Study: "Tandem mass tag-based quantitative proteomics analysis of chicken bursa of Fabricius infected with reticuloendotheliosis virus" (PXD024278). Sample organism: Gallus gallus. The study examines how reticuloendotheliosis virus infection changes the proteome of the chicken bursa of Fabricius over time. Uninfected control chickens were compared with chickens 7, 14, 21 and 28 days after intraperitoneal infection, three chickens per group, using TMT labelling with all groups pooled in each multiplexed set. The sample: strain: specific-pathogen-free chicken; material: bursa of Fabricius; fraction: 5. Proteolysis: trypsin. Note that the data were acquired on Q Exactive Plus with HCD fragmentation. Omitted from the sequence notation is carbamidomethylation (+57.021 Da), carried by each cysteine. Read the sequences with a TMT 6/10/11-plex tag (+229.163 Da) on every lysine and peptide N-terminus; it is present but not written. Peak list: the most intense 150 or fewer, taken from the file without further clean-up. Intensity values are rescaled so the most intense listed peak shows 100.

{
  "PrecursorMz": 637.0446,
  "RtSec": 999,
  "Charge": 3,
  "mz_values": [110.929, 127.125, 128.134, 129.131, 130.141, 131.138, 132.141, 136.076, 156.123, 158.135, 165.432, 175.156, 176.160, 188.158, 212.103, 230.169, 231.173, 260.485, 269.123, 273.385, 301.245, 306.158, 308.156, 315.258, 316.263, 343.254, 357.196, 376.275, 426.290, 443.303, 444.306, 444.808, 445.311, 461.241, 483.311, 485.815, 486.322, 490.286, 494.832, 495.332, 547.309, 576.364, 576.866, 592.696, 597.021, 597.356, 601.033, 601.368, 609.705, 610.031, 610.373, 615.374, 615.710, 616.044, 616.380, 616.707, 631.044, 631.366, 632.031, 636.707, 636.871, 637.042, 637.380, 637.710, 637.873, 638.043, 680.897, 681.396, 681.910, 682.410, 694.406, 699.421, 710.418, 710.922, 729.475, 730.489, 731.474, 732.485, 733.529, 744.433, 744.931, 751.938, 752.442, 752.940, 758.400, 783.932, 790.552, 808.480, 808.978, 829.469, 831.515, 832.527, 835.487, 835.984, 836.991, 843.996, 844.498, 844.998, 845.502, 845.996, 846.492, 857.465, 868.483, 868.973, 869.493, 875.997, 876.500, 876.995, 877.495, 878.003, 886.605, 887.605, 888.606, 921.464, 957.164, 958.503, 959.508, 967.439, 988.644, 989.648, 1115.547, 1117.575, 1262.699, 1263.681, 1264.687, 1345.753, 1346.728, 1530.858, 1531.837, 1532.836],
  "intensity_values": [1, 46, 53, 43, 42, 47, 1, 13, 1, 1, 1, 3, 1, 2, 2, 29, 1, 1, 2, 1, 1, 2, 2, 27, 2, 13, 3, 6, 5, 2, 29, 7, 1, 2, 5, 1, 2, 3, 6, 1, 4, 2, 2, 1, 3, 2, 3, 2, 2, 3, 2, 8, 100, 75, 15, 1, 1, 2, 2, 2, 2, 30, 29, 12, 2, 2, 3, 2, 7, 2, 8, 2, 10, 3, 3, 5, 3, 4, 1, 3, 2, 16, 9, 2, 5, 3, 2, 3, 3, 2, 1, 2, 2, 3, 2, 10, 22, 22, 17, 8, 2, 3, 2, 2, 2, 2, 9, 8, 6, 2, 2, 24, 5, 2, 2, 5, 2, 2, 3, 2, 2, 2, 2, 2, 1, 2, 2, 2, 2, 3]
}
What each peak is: y1 376.275 | y2 733.529 | y3 790.552 | y4 887.605 | y4++ 444.306 | y5 988.644 | y5++ 494.832 | y6++ 576.364 | y8++ 681.910 | y9++ 710.418 | y10++ 783.932 | b1 343.254 | b2 490.286 | b3 547.309 | b5 758.400 | b6 921.464 | y5-NH3++ 486.322 | y10-CH4SO++ 751.938 | b2-CH4SO 426.290 | b3-CH4SO 483.311 | b5-CH4SO 694.406 | b6-CH4SO 857.465 | a1 315.258 | precursor-CH4SO+++ 615.710 | precursor-H2O+++ 631.044 | precursor-NH3+++ 631.366 | precursor+++ 637.042 | internal GPN 269.123 | Imm-Y 136.076 | intact tag 230.169 | tag reporter 127.125 | tag reporter 128.134 | tag reporter 129.131 | tag reporter 130.141 | tag reporter 131.138 | tag reporter 13C 132.141 | intact tag 13C 231.173 | a1 13C 316.263 | y4++ 13C 444.808 | y4++ 13C2 445.311 | y5++ 13C 495.332 | y6++ 13C 576.866 | precursor-CH4SO+++ 13C 616.044 | precursor-CH4SO+++ 13C2 616.380 | precursor+++ 13C 637.380 | precursor+++ 13C2 637.710 | precursor+++ 13C3 638.043 | y8++ 13C 682.410 | y9++ 13C 710.922 | y10-CH4SO++ 13C 752.442 | y10-CH4SO++ 13C2 752.940 | y4 13C 888.606 | y5 13C 989.648
Putative peptide: IM(ox)GPNYTPGKK - almost certain
Formula: C78[13C]12H148N17[15N]3O22S
Precursor error: +0.4 ppm
Backbone bonds with an ion: 9 of 10
Species: Gallus gallus
Neutral mass: 1908.112 Da
Residues whose order the peaks leave open: P4-N5